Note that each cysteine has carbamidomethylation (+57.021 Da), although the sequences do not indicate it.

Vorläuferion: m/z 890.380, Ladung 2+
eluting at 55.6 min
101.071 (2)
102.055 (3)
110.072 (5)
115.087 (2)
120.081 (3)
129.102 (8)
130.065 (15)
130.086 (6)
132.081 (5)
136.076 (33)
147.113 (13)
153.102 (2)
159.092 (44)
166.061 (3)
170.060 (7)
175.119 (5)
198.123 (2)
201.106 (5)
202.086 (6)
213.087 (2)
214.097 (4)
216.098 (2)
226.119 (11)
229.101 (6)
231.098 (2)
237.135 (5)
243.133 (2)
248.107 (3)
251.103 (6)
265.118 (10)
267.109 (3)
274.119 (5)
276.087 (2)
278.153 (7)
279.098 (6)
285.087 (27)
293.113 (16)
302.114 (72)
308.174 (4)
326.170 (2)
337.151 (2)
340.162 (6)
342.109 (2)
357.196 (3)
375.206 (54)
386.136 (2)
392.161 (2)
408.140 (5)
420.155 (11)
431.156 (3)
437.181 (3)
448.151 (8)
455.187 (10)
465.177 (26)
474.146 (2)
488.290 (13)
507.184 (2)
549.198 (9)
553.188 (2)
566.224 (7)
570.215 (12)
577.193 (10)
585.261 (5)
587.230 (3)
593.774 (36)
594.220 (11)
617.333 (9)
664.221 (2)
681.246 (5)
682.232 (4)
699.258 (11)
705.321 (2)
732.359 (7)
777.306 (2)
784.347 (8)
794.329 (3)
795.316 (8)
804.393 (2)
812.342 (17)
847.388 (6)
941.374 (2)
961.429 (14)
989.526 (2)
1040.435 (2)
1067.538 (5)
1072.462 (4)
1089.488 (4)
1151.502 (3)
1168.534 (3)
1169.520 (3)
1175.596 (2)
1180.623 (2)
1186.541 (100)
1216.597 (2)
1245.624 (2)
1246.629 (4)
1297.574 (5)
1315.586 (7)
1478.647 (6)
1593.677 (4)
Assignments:
147.113  y1 +K
278.153  y2 +M
375.206  y3 +P
488.290  y4 +L
617.333  y5 +E
732.359  y6 +D
847.388  y7 +D
961.429  y8 +N
1089.488  y9 +Q
1186.541  y10 +P
593.774  y10++
1315.586  y11 +E
1478.647  y12 +Y
1593.677  y13 +D
302.114  b2 +WD
465.177  b3 +Y
594.220  b4 +E
129.102  y1-H2O
130.086  y1-NH3
357.196  y3-H2O
1072.462  y9-NH3
1168.534  y10-H2O
1169.520  y10-NH3
585.261  y10-NH3++
1297.574  y11-H2O
274.119  a2
437.181  a3
566.224  a4
198.123  int(PQ-CO)
201.106  int(PM-CO)
226.119  int(PQ)
229.101  int(PM)
243.133  int(EL)
251.103  int(DY-CO)
265.118  int(YE-CO)
279.098  int(DY)
293.113  int(YE)
340.162  int(PQN)
408.140  int(DYE)
455.187  int(PQND)
474.146  int(NDDE)
570.215  int(PQNDD)
699.258  int(PQNDDE)
101.071  imm Q
102.055  imm E
136.076  imm Y
159.092  imm W
Match: WDYEPQNDDELPMK (confidence 0.99)
Mods: none | Monoisotopic mass: 1778.7458 Da | Matched intensity: 72% | Cleavages seen: 13 of 13 | Protein: Apoptosis-stimulating of p53 protein 2 (TP53BP2, Q13625) | Residues: 1066-1079 | Measured neutral mass: 1778.745 Da | Order not shown by the fragments: none

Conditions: The sample derives from Homo sapiens. Conditions of this sample: material: kidney tissue; method: LC-MS/MS, Q Exactive HF. The fragmentation method was HCD.